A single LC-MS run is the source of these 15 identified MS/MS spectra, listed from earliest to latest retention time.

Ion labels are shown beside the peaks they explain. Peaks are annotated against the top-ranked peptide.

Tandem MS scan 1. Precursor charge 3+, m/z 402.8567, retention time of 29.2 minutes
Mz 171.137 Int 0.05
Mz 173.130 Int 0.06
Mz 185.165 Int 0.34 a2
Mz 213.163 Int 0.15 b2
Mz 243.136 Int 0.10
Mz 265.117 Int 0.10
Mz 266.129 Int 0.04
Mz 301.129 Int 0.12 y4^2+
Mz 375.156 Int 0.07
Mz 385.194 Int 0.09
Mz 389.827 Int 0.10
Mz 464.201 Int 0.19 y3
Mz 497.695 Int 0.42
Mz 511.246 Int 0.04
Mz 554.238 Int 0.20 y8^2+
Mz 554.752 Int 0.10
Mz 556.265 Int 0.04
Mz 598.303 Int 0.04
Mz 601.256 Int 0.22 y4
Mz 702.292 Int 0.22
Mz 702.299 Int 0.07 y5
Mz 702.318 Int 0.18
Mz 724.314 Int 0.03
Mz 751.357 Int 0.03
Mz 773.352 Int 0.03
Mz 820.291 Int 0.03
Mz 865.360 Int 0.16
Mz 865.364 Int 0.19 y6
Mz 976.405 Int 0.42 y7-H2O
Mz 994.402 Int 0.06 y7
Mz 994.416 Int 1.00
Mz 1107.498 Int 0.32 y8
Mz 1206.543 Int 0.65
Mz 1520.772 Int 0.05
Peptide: VIEYTHC(+57.02)ER (secure, 99%)
Monoisotopic mass: 1205.5499 Da; Bond coverage: 6 of 8; Protein: Transcription regulator (D915_007179, A0A4E0R1Q3); Location: 62-70; Taxon: Fasciola hepatica; Neutral mass: 1205.548 Da

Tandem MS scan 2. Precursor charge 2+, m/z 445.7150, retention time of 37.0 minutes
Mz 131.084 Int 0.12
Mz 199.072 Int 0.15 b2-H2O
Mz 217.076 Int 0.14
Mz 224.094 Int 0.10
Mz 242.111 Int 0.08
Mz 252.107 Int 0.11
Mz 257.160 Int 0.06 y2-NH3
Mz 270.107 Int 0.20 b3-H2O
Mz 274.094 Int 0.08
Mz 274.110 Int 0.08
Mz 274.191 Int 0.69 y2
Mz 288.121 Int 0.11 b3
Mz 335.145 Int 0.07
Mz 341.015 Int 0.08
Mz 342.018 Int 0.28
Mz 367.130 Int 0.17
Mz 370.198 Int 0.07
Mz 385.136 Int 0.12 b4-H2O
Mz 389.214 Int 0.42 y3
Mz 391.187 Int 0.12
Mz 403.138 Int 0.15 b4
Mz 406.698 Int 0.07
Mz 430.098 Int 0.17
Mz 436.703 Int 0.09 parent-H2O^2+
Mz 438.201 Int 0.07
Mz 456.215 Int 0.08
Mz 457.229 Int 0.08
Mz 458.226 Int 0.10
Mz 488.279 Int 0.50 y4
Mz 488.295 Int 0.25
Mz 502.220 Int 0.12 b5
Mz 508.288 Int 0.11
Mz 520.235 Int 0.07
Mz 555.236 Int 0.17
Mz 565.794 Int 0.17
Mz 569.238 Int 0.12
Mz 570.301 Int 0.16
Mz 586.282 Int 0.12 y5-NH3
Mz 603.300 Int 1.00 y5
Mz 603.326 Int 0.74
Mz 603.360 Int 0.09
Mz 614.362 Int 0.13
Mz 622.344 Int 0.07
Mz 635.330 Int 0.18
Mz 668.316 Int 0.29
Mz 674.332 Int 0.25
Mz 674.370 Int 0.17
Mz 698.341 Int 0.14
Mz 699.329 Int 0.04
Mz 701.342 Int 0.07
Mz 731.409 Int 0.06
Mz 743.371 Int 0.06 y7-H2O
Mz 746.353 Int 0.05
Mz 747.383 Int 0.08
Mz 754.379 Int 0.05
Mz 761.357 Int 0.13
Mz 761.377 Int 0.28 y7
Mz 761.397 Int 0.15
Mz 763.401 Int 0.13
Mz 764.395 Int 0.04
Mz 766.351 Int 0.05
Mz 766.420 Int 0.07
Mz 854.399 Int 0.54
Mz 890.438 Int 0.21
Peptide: (+42.01)-SSADVDVR (secure, 99%)
Monoisotopic mass: 889.4141 Da; Bond coverage: 5 of 7; Protein: Calcyphosin isoform a (D915_002453, A0A4E0RHS7); Location: 2-9; Taxon: Fasciola hepatica; Neutral mass: 889.415 Da

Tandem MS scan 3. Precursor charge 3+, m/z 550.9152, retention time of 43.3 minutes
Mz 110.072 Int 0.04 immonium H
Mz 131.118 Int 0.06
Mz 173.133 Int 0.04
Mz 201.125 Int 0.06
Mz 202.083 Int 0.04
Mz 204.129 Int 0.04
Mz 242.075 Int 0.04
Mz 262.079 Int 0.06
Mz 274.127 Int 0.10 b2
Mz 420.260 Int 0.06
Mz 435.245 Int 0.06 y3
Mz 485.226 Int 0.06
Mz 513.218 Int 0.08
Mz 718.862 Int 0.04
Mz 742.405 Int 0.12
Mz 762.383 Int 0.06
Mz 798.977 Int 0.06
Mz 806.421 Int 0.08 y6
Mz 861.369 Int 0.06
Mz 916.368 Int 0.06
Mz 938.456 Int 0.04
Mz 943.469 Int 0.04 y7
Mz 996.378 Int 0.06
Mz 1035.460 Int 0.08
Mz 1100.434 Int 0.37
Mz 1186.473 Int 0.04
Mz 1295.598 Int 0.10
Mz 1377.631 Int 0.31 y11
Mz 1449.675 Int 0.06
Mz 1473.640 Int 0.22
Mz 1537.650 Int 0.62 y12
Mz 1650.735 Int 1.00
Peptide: IC(+57.02)EM(+15.99)GTHEELM(+15.99)LR (probable, 90%)
Monoisotopic mass: 1649.7211 Da; Bond coverage: 5 of 12; Protein: ATP-binding cassette sub-family B member (D915_001064, A0A4E0RJ38); Location: 323-335; Taxon: Fasciola hepatica; Neutral mass: 1649.724 Da

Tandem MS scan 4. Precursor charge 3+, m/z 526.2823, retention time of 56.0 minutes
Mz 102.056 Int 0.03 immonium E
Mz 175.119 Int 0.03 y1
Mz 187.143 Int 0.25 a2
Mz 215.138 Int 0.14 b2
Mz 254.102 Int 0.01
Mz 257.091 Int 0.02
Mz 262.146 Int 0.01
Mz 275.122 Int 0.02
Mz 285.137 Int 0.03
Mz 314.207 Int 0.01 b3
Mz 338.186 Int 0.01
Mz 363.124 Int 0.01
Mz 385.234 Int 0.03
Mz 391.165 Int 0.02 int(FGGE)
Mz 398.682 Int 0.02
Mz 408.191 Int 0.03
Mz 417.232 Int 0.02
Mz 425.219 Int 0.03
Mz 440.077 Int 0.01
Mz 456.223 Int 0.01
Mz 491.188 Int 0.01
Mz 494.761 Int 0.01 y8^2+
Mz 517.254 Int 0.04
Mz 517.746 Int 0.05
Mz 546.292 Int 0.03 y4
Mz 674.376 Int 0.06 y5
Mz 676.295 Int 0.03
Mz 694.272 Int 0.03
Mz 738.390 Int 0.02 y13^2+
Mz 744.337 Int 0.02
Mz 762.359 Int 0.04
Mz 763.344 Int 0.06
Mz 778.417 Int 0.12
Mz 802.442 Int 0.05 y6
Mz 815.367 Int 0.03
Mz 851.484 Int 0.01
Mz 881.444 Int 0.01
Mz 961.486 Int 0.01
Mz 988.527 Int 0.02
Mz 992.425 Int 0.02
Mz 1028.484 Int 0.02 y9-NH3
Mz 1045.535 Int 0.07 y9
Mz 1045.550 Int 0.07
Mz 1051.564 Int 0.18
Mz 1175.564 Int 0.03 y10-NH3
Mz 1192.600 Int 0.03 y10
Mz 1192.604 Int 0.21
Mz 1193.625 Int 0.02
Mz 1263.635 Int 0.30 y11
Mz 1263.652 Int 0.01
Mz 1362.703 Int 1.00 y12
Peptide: TIVAFGGEQKEIER (secure, 99%)
Monoisotopic mass: 1575.8257 Da; Bond coverage: 10 of 13; Protein: Multidrug resistance protein 2 (D915_007347, A0A4E0RJS6); Location: 229-242; Taxon: Fasciola hepatica; Neutral mass: 1575.825 Da

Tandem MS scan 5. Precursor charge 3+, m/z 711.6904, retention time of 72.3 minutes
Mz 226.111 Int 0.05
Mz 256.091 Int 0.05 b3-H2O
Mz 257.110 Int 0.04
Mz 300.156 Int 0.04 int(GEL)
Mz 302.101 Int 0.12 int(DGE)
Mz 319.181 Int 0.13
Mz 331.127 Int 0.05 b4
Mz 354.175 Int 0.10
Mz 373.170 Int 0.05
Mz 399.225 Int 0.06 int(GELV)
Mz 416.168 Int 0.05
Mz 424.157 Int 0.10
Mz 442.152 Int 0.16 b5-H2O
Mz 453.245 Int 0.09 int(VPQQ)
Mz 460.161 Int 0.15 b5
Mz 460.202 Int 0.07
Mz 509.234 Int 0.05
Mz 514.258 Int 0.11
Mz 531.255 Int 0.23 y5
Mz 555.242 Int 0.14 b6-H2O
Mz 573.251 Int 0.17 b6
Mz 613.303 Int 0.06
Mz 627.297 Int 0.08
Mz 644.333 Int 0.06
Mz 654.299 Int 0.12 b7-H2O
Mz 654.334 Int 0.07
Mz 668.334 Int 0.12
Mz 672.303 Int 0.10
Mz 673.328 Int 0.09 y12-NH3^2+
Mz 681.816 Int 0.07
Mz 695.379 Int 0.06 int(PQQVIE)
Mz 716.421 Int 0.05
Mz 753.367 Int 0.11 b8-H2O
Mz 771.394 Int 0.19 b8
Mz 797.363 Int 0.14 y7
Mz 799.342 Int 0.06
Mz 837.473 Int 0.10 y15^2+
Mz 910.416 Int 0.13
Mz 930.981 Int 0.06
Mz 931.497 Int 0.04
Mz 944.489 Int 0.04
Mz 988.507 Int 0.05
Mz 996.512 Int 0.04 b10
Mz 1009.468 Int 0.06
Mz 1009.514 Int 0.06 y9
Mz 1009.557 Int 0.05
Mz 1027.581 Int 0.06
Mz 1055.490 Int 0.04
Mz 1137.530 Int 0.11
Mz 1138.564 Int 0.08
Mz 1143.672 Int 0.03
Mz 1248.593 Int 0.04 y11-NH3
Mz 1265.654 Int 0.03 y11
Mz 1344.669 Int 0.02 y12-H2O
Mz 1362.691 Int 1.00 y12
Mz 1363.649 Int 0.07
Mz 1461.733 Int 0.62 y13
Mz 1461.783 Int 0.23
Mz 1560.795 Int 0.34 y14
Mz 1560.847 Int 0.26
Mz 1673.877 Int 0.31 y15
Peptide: GTDGELVVPQQVIEHPDGSR (probable, 90%)
Monoisotopic mass: 2132.0498 Da; Bond coverage: 10 of 19; Protein: Pleckstrin domain-containing family B member 2 (D915_010555, A0A4E0R9L7); Location: 124-143; Taxon: Fasciola hepatica; Neutral mass: 2132.049 Da

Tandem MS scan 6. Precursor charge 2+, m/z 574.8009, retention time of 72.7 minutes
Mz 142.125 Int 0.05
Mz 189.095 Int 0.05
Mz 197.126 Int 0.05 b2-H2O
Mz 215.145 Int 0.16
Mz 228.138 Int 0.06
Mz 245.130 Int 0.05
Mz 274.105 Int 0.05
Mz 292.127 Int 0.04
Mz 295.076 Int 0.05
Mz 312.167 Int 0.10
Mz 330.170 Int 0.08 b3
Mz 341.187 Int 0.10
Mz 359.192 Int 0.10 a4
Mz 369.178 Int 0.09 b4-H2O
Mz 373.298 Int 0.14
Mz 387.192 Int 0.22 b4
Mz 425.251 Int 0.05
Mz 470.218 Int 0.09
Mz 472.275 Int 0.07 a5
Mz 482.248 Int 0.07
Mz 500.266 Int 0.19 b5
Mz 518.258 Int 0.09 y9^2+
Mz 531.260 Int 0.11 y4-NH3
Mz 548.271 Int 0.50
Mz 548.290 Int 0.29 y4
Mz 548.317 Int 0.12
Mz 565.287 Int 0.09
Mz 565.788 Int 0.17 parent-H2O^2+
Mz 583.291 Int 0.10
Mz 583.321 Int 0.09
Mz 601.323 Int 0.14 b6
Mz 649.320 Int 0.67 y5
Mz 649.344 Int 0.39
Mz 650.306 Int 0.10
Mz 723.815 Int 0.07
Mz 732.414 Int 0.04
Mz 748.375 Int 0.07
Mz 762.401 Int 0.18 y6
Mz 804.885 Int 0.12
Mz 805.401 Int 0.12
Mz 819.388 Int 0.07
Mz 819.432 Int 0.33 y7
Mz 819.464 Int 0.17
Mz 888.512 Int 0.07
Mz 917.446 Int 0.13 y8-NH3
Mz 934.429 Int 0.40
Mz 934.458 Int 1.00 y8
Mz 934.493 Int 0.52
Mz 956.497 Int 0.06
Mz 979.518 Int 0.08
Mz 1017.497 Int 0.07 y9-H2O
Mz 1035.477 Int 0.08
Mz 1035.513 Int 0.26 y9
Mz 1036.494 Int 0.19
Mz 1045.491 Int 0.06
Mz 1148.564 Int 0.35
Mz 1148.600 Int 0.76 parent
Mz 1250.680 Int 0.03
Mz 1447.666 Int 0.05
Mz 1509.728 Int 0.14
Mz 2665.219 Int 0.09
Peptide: LTDGLTPFER (secure, 99%)
Monoisotopic mass: 1147.5873 Da; Bond coverage: 6 of 9; Protein: non-specific serine/threonine protein kinase (D915_004013, A0A4E0RFD5); Location: 145-154; Taxon: Fasciola hepatica; Neutral mass: 1147.587 Da

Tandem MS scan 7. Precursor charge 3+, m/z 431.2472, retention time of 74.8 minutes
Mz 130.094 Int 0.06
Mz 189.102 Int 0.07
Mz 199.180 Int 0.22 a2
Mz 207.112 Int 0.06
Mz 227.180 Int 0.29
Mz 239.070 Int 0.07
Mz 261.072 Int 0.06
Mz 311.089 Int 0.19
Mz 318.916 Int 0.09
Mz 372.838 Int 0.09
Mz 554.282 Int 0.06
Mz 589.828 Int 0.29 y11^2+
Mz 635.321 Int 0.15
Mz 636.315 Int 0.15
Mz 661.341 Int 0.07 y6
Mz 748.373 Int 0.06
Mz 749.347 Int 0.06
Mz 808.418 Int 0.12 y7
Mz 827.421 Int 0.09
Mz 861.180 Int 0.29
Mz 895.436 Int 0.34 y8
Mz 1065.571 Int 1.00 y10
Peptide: LIGISFDKDGVK (probable, 90%)
Monoisotopic mass: 1290.7184 Da; Bond coverage: 5 of 11; Protein: Prostamide/prostaglandin F synthase (D915_002143, A0A4E0RH11); Location: 67-78; Taxon: Fasciola hepatica; Neutral mass: 1290.720 Da

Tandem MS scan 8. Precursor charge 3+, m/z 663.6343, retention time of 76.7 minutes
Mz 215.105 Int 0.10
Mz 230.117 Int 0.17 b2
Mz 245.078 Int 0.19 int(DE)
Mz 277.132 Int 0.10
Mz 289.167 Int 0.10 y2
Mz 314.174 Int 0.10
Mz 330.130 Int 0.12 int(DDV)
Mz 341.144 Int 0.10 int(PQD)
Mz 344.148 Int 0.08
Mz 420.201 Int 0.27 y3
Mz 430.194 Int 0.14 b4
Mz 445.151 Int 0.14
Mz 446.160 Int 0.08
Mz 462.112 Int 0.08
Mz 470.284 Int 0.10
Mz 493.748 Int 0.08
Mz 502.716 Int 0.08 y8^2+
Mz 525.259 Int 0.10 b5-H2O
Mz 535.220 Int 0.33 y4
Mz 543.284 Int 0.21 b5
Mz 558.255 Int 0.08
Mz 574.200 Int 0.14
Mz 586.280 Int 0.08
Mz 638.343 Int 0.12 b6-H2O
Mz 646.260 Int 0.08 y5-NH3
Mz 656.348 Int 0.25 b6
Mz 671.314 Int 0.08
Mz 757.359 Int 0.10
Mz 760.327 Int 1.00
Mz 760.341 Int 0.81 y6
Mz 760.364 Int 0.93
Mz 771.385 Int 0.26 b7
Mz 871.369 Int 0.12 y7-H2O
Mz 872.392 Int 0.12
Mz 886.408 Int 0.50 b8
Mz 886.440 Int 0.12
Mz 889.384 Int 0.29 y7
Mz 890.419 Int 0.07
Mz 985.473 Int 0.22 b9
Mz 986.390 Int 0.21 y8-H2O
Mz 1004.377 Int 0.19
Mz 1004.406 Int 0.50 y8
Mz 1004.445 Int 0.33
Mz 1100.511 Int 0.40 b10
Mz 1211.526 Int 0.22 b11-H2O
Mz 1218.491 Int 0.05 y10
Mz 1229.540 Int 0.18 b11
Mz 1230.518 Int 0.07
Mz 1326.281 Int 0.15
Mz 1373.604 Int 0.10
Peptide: TQAELLDDVDEPQDMNR (secure, 99%)
Monoisotopic mass: 1987.8793 Da; Bond coverage: 12 of 16; Protein: Transient receptor potential cation channel subfamily M member 2 (D915_001139, A0A4E0RJQ9); Location: 472-488; Taxon: Fasciola hepatica; Neutral mass: 1987.881 Da

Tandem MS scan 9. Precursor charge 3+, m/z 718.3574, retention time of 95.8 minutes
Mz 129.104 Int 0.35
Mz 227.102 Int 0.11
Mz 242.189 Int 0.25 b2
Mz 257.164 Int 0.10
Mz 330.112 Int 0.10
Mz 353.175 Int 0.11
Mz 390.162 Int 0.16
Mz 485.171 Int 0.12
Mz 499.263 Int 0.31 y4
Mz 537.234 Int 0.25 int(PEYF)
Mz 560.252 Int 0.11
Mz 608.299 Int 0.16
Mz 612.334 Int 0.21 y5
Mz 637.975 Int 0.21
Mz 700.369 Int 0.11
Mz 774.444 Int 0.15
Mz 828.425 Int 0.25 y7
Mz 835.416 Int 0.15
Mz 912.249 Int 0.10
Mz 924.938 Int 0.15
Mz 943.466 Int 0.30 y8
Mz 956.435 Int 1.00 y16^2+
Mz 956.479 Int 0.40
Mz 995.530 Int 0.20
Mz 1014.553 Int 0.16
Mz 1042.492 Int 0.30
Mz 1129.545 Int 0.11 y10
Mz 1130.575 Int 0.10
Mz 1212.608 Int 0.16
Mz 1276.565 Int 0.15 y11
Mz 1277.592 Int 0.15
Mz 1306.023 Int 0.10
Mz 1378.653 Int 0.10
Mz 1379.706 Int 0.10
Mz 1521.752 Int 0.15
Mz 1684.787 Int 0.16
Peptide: LKPEYFVM(+15.99)SVDSELSHQK (probable, 90%)
Monoisotopic mass: 2152.0511 Da; Bond coverage: 7 of 17; Neutral mass: 2152.050 Da

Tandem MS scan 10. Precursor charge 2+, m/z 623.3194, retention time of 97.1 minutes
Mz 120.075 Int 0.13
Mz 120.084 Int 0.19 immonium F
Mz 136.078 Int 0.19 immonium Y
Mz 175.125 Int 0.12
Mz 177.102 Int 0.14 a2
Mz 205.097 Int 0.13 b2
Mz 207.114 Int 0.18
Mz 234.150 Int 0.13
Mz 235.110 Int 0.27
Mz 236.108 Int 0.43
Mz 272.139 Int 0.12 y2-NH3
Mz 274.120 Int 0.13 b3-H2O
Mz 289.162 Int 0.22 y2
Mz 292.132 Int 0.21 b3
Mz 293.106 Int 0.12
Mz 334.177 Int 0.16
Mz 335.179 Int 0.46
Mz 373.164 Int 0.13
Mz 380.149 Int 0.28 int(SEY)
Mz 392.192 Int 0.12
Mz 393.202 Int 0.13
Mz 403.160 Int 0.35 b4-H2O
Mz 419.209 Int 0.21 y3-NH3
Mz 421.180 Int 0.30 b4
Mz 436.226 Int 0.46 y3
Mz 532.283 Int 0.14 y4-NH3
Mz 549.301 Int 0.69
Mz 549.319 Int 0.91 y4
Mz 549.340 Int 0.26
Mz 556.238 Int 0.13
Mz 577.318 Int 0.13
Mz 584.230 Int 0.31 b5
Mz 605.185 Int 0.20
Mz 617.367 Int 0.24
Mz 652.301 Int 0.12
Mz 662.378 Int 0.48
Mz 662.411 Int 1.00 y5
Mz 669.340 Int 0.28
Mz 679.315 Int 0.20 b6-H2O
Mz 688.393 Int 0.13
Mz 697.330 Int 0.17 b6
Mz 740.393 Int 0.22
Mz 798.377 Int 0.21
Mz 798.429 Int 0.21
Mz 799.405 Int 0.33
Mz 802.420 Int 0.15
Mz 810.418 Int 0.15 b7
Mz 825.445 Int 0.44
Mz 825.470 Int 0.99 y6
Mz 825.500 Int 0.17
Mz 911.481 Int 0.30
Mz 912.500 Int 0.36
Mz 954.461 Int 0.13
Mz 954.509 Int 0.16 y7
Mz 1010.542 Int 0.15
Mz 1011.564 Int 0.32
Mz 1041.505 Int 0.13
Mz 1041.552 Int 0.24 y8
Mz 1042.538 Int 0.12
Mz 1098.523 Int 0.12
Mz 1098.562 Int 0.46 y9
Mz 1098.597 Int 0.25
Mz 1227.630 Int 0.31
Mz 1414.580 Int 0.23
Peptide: FGSEYIIFNR (secure, 99%)
Monoisotopic mass: 1244.6190 Da; Bond coverage: 8 of 9; Protein: START domain-containing protein 10 (D915_004236, A0A4E0RF40); Location: 125-134; Taxon: Fasciola hepatica; Neutral mass: 1244.624 Da

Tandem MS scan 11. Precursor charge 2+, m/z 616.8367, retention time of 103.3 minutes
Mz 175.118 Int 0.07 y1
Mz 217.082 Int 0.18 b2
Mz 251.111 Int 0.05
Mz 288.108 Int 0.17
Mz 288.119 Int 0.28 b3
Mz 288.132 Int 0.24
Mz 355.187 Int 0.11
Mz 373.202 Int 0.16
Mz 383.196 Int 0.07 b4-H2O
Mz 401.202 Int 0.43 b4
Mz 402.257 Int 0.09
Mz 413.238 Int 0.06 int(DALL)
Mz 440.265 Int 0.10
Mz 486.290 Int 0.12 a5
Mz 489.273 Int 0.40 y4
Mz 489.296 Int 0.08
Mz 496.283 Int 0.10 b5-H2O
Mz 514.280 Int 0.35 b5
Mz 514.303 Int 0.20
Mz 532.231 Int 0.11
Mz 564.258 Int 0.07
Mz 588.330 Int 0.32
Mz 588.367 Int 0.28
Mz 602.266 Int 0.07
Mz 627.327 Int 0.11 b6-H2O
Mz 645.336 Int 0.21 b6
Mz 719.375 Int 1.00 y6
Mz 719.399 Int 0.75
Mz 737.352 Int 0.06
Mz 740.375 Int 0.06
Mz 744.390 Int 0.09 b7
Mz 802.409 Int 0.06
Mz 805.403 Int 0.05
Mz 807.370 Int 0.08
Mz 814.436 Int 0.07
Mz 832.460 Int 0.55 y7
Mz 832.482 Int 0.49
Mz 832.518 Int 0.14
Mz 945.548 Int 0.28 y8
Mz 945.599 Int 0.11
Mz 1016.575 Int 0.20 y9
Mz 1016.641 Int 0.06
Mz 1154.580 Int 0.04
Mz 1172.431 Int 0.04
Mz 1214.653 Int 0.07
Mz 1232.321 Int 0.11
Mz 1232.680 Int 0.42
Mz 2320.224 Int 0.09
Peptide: TDALLMVSNLR (secure, 99%)
Monoisotopic mass: 1231.6595 Da; Bond coverage: 7 of 10; Protein: Lysosome-associated membrane glycoprotein 5 (D915_006397, A0A4E0R7N2); Location: 219-229; Taxon: Fasciola hepatica; Neutral mass: 1231.659 Da

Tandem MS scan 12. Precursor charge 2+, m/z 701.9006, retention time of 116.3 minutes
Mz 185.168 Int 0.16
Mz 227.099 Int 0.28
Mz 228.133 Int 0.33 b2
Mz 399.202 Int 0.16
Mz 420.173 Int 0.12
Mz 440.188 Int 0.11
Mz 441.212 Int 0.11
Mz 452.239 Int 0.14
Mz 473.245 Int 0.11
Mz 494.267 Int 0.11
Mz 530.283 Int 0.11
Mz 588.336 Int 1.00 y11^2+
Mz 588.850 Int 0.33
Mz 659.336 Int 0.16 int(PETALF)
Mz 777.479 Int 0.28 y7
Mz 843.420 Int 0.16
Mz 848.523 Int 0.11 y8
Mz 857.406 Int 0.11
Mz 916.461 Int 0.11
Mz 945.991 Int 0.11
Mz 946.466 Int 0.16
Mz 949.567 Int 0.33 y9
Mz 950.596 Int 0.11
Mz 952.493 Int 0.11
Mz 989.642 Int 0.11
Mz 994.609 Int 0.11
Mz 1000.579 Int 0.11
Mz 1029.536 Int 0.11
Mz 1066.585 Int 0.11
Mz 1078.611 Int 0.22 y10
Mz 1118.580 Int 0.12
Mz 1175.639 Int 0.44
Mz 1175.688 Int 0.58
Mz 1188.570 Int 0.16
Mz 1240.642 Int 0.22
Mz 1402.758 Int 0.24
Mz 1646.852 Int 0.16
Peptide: LNPETALFIVASK (probable, 90%)
Monoisotopic mass: 1401.7868 Da; Bond coverage: 5 of 12; Protein: Glucose-6-phosphate isomerase (D915_003292, A0A4E0RGH6); Location: 217-229; Taxon: Fasciola hepatica; Neutral mass: 1401.787 Da

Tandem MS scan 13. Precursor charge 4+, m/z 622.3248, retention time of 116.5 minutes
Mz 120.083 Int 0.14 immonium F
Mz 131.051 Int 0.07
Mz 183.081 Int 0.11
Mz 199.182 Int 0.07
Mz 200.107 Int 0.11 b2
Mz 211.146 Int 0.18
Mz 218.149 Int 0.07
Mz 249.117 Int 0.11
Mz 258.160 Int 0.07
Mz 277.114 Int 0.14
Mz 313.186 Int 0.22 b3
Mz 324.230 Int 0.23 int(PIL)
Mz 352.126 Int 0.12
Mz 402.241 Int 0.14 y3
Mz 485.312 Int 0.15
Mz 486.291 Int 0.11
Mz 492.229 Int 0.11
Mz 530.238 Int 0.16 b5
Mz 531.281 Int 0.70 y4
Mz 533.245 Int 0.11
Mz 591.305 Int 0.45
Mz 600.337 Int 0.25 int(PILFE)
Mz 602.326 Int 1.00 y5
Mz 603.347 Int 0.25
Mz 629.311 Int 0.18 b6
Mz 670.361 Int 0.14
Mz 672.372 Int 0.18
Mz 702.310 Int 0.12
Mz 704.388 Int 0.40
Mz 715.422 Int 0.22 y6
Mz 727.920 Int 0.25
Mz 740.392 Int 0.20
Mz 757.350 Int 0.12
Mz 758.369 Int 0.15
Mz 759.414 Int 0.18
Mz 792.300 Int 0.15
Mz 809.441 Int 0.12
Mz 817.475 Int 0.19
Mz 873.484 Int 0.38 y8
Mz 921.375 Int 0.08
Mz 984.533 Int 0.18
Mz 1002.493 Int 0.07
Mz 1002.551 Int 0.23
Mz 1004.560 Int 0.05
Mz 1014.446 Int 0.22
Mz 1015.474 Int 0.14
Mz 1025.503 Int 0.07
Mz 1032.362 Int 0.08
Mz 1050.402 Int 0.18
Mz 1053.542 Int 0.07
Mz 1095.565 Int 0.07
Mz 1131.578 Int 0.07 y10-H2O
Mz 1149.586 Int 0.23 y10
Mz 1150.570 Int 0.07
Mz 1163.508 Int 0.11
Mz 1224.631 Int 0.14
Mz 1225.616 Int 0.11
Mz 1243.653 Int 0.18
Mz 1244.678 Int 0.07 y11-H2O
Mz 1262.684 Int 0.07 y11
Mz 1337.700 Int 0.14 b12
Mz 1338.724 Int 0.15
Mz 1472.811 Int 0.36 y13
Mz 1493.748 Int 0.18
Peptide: AQIGC(+57.02)VQQEPILFEGTIAENIR (secure, 99%)
Monoisotopic mass: 2485.2635 Da; Bond coverage: 12 of 21; Neutral mass: 2485.270 Da

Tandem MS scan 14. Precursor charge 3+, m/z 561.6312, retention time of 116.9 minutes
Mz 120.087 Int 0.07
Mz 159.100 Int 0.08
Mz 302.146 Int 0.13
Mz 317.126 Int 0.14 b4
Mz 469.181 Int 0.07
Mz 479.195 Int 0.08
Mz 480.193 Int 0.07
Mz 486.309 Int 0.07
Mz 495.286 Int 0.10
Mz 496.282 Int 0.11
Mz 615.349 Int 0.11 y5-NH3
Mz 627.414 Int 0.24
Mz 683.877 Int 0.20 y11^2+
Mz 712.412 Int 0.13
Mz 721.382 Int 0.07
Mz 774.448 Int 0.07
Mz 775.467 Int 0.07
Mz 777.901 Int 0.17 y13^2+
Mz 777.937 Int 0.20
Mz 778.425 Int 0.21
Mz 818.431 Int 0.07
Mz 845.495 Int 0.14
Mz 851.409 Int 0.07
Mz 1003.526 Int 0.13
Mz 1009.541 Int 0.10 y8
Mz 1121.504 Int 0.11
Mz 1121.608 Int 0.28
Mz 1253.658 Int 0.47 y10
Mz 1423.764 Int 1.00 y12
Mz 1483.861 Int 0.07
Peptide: GAMGIMLVYDITSRR (probable, 90%)
Monoisotopic mass: 1681.8644 Da; Bond coverage: 5 of 14; Protein: Ras-related protein Rab-13 (D915_003335, A0A2H1CKY1); Location: 81-95; Taxon: Fasciola hepatica; Neutral mass: 1681.872 Da

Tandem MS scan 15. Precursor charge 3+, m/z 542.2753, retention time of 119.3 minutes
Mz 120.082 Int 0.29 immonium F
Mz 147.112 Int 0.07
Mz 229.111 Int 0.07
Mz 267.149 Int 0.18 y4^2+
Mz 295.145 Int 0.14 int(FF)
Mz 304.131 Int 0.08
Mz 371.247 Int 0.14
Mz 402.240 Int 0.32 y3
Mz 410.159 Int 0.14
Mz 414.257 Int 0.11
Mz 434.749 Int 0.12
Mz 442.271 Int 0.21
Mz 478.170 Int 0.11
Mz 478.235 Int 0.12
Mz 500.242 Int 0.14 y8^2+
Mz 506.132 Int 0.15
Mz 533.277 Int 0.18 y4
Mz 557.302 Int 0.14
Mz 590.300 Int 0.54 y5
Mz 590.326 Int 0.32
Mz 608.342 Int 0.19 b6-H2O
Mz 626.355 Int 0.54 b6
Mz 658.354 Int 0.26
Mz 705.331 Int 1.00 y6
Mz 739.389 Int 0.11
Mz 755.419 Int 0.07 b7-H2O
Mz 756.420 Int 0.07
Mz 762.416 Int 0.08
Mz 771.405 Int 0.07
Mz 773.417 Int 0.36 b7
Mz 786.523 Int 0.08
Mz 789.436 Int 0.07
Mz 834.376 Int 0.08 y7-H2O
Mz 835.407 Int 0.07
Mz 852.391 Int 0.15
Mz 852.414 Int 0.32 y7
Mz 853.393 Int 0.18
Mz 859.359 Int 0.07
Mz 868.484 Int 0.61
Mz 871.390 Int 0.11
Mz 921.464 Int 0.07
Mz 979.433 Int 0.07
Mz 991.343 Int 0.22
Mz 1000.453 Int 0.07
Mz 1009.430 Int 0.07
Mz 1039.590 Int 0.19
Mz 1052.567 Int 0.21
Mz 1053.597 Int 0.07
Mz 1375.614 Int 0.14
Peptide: LDQVGIFFDGMNLR (probable, 90%)
Monoisotopic mass: 1623.8079 Da; Bond coverage: 6 of 13; Protein: ATP-binding cassette sub-family B member (D915_001064, A0A4E0RJ38); Location: 809-822; Taxon: Fasciola hepatica; Neutral mass: 1623.804 Da

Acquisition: Species sampled: Fasciola hepatica. Experimental condition: material: extracellular vesicles from excretory-secretory products; time: adult stage, 5 h culture; extract: gravity flow dialysis isolation. enzyme=trypsin.